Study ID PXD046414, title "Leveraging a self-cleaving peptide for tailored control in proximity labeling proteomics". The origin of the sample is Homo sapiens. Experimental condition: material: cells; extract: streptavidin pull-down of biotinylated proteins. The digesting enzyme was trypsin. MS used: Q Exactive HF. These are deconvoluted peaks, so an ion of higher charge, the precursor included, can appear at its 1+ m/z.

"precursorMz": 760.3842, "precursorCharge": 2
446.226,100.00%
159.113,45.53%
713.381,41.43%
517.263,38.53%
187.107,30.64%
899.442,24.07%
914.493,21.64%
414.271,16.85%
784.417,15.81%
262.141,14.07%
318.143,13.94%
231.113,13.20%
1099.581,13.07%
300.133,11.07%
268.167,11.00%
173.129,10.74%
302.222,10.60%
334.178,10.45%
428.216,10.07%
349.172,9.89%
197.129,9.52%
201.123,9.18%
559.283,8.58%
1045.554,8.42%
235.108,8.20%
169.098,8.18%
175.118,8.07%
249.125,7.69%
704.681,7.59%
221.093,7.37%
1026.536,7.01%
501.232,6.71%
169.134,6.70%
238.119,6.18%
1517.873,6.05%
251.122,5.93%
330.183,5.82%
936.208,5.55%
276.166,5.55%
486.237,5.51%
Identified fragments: y2+ = 262.141 | y3+ = 349.172 | y4+ = 446.226 | y5+ = 517.263 | y7+ = 713.381 | y8+ = 784.417 | y9+ = 899.442 | y11+ = 1099.581 | b2+ = 187.107 | b3+ = 334.178 | y4-H2O+ = 428.216 | b2-H2O+ = 169.098 | a2+ = 159.113 | internal PV-CO = 169.134 | internal TV-CO = 173.129 | internal PV = 197.129 | internal TV = 201.123 | internal FS = 235.108 | internal APV = 268.167
Leading candidate: SVFSTVDAPVAPSDK [99%]
PTMs: none
Chemical formula: C67H106N16O24
Calculated mass: 1518.7566 Da
Precursor error: -1.8 ppm
Cleavages seen: 10 of 14
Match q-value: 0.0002
Source protein: Presequence protease, mitochondrial (PITRM1, Q5JRX3)
Residues whose order the peaks leave open: S1-V2, T5-V6, P9-V10, D14-K15